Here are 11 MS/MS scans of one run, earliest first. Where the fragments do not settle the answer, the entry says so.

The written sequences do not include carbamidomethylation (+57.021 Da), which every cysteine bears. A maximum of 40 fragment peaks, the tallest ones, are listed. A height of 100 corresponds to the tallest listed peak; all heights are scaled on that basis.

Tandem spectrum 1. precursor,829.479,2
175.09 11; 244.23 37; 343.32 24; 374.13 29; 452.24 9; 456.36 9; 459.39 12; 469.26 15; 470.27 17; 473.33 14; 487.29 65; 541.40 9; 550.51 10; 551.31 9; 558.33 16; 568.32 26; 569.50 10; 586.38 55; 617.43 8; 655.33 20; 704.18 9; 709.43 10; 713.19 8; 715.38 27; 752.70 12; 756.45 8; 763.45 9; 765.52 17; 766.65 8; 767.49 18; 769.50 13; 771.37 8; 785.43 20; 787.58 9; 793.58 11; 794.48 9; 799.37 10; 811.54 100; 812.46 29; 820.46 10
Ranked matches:
#1 LATGANALDTATAIKVK [low]
Explained peaks: 487.29 y(4), 374.13 y(3), 343.32 b(4), 470.27 y(4)-17, 558.33 y(5), 469.26 y(4)-18, 820.46 precursor-18(2+), 541.40 y(5)-17, 713.19 y(7)-17

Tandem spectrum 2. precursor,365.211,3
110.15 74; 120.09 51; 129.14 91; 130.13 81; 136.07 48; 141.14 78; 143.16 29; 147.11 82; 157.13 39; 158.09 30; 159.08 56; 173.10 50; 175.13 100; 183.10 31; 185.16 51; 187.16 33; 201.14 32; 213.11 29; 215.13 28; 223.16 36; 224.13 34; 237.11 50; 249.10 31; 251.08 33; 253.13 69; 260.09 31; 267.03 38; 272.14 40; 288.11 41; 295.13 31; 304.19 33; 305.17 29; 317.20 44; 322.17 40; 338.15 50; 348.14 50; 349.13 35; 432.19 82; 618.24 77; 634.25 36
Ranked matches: no reliable match

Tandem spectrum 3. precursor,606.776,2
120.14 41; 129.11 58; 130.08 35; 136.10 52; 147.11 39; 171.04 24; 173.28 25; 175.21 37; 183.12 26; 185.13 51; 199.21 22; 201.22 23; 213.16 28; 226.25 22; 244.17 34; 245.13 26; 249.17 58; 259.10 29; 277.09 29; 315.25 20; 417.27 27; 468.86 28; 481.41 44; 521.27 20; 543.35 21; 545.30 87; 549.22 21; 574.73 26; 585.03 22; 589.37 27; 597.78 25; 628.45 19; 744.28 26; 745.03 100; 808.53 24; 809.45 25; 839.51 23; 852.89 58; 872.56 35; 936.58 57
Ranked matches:
#1 M(+15.99)EPFFPPGM(+15.99)K [fairly high]
Explained peaks: 545.30 y(5), 129.11 y(1)-18, 249.17 a(2), 936.58 y(8), 120.14 imm F, 147.11 y(1), 259.10 b(2)-18, 277.09 b(2), 468.86 y(8)(2+), 597.78 precursor-18(2+), 839.51 y(7), 521.27 b(4)

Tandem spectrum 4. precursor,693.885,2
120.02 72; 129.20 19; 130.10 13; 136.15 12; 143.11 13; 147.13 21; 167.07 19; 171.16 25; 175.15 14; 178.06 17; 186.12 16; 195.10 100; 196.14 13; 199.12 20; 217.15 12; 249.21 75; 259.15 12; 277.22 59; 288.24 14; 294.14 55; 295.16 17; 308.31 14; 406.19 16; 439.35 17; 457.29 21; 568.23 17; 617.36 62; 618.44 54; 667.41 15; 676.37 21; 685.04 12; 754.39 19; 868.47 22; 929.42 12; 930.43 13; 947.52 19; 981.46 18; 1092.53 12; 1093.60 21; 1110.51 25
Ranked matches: no peptide assigned

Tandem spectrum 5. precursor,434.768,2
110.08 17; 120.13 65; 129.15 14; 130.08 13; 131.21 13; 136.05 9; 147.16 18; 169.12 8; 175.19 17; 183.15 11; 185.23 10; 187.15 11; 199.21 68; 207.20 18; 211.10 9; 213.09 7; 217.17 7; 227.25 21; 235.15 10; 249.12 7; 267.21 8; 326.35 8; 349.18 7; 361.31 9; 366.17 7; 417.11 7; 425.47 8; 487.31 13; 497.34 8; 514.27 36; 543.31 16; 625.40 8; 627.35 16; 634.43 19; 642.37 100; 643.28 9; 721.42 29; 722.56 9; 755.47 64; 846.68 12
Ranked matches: no confident match

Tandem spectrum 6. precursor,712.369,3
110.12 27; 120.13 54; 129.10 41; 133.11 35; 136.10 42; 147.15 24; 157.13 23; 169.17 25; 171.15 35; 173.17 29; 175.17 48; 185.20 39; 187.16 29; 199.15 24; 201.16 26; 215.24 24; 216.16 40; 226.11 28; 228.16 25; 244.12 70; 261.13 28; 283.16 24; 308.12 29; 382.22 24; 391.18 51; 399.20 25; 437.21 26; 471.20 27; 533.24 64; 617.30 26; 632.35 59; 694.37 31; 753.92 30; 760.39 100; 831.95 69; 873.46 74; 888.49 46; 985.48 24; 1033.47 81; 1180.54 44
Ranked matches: none found

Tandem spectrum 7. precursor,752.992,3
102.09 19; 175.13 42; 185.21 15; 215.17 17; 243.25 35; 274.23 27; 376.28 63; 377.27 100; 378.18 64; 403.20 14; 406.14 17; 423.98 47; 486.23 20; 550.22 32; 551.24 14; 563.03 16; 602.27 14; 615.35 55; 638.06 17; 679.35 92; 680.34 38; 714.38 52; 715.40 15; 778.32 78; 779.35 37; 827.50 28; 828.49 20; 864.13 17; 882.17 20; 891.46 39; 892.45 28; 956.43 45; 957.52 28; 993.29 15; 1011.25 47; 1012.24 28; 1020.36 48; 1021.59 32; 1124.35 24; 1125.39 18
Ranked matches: no reliable match

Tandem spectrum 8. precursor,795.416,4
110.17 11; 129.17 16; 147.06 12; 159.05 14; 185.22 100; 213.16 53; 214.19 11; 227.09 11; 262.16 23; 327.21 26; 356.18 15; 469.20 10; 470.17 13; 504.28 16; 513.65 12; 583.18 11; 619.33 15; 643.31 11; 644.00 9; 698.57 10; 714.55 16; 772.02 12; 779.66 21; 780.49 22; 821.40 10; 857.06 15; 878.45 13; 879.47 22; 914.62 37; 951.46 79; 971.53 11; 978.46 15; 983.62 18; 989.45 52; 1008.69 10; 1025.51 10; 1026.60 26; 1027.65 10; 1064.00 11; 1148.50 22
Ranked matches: none found

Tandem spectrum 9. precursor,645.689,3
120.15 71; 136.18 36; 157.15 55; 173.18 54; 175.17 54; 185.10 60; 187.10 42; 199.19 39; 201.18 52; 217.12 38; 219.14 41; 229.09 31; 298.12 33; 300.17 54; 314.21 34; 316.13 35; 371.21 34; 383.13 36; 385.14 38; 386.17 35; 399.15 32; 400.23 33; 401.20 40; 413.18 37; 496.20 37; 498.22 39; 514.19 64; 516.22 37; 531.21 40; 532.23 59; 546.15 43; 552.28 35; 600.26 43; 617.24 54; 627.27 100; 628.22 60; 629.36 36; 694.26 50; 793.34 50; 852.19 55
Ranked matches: no peptide assigned

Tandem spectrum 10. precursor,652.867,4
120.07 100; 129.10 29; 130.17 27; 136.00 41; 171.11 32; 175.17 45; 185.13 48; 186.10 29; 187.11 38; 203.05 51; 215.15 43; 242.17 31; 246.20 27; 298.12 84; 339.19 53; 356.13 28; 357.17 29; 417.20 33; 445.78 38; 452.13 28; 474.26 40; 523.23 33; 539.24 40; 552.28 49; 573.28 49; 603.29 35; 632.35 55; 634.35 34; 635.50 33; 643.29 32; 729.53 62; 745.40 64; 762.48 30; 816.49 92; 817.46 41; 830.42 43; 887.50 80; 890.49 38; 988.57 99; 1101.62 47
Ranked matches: none found

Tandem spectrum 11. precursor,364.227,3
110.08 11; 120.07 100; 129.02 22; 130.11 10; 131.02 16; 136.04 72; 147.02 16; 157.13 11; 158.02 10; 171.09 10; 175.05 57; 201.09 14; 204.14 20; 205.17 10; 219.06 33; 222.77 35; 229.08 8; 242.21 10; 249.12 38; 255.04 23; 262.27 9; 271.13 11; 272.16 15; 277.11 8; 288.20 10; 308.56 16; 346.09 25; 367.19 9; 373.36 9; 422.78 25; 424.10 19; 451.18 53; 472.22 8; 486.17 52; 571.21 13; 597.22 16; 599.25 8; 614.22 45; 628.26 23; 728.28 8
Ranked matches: unidentified

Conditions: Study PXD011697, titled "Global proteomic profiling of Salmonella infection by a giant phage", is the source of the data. Species of origin: Salmonella phage SPN3US. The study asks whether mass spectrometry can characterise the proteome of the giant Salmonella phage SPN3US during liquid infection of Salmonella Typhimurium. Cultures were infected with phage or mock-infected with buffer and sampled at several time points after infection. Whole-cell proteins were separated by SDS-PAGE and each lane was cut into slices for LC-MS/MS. Sample conditions: material: cells; medium: M9CA medium with glucose. Digestion of the proteins employed trypsin. The instrument was Orbitrap Fusion Lumos. Fragments were measured at unit resolution, so match them within 0.5 m/z.